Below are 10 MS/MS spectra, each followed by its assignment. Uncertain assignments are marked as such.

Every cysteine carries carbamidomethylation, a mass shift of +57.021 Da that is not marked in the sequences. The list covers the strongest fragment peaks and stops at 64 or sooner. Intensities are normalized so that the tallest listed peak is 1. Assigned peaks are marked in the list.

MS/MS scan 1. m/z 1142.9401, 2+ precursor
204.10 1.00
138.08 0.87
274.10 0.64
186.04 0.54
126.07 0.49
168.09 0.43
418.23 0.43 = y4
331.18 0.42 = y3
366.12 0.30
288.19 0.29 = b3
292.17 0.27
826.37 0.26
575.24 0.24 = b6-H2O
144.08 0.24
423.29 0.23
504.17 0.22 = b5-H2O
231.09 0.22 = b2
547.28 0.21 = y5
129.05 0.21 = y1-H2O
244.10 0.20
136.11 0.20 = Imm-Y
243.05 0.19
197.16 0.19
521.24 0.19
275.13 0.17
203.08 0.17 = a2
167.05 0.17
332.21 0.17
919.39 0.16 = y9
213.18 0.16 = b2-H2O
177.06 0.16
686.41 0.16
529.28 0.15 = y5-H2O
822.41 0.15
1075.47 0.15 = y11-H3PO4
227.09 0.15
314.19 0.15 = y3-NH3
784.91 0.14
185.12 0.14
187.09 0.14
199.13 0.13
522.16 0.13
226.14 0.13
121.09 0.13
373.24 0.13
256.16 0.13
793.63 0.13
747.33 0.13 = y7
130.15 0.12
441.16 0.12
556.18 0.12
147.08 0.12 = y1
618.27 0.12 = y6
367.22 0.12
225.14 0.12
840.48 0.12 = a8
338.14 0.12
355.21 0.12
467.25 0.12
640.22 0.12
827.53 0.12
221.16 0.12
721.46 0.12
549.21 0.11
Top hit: TEGYAAFQEDSS(ph)GDEAESPSK
Match confidence: moderate
Alternatives: TEGYAAFQEDS(ph)SGDEAESPSK [very weak]
Protein's organism: Homo sapiens

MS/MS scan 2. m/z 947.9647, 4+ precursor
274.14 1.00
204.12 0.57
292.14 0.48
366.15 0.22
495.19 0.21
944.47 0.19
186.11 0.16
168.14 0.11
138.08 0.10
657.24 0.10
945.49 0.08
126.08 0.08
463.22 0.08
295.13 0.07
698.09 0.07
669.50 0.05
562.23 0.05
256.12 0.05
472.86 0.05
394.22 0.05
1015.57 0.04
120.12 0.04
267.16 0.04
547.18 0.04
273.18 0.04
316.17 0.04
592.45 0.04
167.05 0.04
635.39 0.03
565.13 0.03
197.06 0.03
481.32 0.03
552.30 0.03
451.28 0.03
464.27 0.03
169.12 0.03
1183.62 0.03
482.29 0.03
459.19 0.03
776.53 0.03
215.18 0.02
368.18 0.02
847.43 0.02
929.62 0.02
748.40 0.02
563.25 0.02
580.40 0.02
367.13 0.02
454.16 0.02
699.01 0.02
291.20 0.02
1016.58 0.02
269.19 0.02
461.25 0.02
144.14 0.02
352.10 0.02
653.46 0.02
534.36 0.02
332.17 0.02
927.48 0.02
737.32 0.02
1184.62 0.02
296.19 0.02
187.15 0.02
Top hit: no reliable match

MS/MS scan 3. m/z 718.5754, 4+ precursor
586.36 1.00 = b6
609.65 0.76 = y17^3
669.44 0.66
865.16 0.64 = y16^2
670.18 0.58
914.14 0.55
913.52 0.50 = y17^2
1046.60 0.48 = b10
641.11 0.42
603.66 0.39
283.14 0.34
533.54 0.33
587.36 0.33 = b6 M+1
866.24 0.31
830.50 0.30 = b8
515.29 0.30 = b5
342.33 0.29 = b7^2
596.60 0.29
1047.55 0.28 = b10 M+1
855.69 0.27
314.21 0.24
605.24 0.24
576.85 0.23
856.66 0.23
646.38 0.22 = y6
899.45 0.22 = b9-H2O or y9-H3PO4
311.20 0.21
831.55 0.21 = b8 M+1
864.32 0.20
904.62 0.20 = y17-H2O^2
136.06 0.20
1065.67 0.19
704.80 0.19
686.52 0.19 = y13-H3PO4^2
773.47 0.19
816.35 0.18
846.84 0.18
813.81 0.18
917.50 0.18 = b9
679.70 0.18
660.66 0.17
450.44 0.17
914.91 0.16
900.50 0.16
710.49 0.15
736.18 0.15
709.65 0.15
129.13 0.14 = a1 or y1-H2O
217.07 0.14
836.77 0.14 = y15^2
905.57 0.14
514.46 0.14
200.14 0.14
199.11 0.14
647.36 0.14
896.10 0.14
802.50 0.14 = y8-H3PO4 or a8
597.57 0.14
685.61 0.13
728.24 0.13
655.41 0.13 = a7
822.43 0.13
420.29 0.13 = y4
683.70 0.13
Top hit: RGEGDAPFSEPGTTSTQRPSS(ph)PETATK
Match confidence: moderate
Alternatives: RGEGDAPFSEPGTTSTQRPS(ph)SPETATK [very weak]; RGEGDAPFSEPGTTS(ph)TQRPSSPETATK [very weak]
Protein's organism: Homo sapiens

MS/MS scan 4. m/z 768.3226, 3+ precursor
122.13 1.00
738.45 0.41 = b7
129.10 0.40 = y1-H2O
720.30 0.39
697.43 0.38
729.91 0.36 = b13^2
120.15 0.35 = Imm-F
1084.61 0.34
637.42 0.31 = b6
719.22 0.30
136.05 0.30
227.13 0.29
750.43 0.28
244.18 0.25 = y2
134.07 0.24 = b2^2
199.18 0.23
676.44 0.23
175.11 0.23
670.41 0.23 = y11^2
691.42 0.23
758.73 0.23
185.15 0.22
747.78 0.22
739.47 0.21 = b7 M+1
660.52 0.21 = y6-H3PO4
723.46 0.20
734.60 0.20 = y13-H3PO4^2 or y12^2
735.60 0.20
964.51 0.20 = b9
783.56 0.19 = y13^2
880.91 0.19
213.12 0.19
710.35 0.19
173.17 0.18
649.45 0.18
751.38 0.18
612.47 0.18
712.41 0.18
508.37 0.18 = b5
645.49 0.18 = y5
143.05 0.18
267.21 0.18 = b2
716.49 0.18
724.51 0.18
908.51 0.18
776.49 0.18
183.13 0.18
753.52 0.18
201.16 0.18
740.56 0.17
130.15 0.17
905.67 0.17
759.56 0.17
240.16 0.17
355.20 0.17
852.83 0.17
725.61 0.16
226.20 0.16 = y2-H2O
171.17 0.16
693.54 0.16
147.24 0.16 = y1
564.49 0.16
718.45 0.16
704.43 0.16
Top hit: HEGLAETPETS(ph)PESLSFS(ph)PK
Match confidence: weak
Alternatives: HEGLAETPETS(ph)PESLS(ph)FSPK [very weak]; HEGLAETPET(ph)SPESLSFS(ph)PK [very weak]; HEGLAETPET(ph)SPESLS(ph)FSPK [very weak]
Protein's organism: Homo sapiens

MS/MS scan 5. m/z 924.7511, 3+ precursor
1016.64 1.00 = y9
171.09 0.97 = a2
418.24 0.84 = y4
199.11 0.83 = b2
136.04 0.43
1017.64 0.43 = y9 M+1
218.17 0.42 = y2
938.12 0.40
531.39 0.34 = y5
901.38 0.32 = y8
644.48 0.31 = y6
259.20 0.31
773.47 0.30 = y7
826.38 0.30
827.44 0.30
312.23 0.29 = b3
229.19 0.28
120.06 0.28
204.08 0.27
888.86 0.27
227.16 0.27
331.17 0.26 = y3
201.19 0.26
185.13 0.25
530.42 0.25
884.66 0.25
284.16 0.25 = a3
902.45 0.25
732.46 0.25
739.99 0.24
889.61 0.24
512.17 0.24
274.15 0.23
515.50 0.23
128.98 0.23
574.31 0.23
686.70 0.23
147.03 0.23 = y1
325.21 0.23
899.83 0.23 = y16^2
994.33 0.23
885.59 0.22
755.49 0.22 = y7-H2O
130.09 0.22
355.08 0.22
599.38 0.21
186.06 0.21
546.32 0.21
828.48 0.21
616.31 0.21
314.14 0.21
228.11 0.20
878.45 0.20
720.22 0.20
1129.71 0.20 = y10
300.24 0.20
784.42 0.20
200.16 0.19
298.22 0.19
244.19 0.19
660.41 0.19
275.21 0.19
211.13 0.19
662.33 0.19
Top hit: VVIDSDTEDSGS(ph)DENLDQELLSLAK
Match confidence: very weak
Alternatives: VVIDSDTEDS(ph)GSDENLDQELLSLAK [very weak]; VVIDS(ph)DTEDSGSDENLDQELLSLAK [very weak]; VVIDSDT(ph)EDSGSDENLDQELLSLAK [very weak]
Protein's organism: Homo sapiens

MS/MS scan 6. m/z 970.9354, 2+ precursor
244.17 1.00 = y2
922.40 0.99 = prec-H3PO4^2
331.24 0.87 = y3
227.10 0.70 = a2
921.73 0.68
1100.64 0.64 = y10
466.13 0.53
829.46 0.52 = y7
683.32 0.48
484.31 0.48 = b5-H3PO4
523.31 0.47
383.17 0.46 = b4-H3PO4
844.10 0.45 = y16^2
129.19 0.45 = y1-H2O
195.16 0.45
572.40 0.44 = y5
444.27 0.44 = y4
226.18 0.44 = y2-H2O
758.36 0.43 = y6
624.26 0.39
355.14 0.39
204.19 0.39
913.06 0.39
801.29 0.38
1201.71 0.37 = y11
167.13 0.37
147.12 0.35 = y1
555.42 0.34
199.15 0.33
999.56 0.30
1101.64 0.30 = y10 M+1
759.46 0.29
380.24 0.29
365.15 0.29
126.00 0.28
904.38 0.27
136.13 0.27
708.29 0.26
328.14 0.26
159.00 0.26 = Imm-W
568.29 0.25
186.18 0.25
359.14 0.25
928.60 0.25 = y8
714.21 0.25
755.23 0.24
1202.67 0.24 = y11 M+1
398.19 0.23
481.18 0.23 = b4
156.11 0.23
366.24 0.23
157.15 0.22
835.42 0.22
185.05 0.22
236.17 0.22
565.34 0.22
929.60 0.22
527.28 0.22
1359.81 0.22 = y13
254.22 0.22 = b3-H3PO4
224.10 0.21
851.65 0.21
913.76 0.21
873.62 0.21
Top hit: SS(ph)PETGTTGDVAWQISPK
Match confidence: strong
Alternatives: S(ph)SPETGTTGDVAWQISPK [very weak]
Precursor error: -0.1 ppm
Share of listed intensity explained: 46%
Protein's organism: Homo sapiens

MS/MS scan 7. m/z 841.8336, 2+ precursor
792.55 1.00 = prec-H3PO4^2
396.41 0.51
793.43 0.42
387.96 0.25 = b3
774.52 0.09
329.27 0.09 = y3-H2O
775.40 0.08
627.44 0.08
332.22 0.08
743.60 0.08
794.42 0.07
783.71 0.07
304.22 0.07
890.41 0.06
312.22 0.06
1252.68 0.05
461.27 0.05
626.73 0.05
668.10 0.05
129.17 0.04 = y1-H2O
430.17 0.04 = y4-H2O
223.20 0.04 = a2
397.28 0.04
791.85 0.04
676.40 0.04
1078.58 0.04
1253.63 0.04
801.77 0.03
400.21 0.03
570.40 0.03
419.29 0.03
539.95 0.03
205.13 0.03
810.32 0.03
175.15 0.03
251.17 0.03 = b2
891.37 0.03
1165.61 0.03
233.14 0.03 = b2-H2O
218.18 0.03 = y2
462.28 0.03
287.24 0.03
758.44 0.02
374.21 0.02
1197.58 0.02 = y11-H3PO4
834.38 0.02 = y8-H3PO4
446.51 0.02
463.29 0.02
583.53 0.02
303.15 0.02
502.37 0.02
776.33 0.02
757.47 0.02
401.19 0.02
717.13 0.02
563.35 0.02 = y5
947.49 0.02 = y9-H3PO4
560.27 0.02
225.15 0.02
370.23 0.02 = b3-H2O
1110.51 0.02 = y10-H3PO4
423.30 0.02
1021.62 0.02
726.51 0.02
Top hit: YSHSYLSDS(ph)DTEAK
Match confidence: weak
Alternatives: YSHSYLS(ph)DSDTEAK [very weak]; YSHSYLSDSDT(ph)EAK [very weak]
Protein's organism: Homo sapiens

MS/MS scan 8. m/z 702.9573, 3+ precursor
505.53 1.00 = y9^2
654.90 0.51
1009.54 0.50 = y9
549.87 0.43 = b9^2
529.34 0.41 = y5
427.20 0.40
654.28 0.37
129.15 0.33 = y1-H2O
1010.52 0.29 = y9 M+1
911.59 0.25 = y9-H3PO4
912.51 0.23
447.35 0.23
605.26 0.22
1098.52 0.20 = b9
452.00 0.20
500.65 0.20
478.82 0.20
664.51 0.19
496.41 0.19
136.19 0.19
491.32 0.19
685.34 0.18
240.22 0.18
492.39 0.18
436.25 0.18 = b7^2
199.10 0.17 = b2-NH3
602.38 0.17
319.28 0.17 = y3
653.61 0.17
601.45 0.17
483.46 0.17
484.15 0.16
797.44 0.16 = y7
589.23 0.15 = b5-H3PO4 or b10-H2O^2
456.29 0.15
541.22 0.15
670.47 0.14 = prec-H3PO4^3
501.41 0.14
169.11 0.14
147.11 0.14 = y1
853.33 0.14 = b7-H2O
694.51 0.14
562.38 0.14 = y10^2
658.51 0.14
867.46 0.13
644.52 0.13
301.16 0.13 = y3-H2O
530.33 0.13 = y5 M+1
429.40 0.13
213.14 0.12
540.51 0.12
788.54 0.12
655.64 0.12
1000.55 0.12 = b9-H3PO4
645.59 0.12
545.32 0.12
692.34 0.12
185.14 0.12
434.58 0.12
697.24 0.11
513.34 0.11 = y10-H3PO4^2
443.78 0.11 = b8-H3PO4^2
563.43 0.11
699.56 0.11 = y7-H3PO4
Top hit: KSHS(ph)S(ph)PSLNPDTS(ph)PITAK
Match confidence: very weak
Alternatives: KS(ph)HSS(ph)PSLNPDTS(ph)PITAK [very weak]; KSHS(ph)S(ph)PSLNPDT(ph)SPITAK [very weak]; KS(ph)HSS(ph)PSLNPDT(ph)SPITAK [very weak]

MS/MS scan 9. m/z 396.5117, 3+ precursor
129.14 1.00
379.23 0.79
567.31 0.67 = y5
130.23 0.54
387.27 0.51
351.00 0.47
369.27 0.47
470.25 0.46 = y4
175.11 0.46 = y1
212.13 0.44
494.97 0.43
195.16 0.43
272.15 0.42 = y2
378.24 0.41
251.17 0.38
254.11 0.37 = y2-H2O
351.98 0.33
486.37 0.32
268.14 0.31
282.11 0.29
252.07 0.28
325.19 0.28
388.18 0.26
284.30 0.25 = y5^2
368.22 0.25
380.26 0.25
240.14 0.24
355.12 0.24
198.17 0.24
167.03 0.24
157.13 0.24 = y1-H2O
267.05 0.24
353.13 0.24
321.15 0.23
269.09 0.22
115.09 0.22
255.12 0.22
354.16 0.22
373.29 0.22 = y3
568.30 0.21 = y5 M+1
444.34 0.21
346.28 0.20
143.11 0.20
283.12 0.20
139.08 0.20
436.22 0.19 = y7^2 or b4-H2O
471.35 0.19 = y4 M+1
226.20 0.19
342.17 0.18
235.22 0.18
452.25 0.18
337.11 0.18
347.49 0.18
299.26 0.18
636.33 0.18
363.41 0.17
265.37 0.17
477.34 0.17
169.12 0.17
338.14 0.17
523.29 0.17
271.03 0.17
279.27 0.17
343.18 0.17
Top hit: TTNHS(ph)PPTPR
Match confidence: strong
Alternatives: none close
Precursor error: +0.1 ppm
Share of listed intensity explained: 20%
Protein's organism: Homo sapiens

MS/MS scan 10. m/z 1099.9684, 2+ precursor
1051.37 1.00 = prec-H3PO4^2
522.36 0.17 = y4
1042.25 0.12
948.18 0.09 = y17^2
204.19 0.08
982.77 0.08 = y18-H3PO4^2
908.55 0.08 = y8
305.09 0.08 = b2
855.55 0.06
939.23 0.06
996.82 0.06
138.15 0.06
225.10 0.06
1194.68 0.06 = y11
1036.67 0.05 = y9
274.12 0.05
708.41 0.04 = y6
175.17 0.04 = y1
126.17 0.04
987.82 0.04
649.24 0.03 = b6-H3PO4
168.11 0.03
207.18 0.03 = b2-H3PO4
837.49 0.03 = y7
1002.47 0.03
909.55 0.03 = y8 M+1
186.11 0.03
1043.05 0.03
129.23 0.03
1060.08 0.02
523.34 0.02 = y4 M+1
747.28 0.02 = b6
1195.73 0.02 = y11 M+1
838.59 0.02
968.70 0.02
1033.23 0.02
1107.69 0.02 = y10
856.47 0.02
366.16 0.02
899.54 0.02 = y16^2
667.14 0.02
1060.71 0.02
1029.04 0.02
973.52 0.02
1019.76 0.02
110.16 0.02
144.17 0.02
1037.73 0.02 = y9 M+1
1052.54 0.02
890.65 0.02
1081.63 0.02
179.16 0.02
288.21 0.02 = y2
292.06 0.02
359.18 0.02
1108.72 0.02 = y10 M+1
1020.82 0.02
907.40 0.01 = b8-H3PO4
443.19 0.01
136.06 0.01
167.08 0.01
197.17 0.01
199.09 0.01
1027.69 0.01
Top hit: HS(ph)PTEDEESAKAEADAYIR
Match confidence: moderate
Alternatives: HSPT(ph)EDEESAKAEADAYIR [very weak]
Protein's organism: Homo sapiens

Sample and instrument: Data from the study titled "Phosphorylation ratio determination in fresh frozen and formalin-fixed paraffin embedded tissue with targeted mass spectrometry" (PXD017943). Derived from Homo sapiens. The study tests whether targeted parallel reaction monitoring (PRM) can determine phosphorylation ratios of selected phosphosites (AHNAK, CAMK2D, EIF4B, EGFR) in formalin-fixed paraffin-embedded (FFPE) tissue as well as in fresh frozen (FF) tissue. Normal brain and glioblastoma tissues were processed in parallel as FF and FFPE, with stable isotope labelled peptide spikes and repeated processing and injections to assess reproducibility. What were the spectra measured on? Orbitrap Fusion Lumos. The fragment scans are low resolution (about ±0.5 m/z).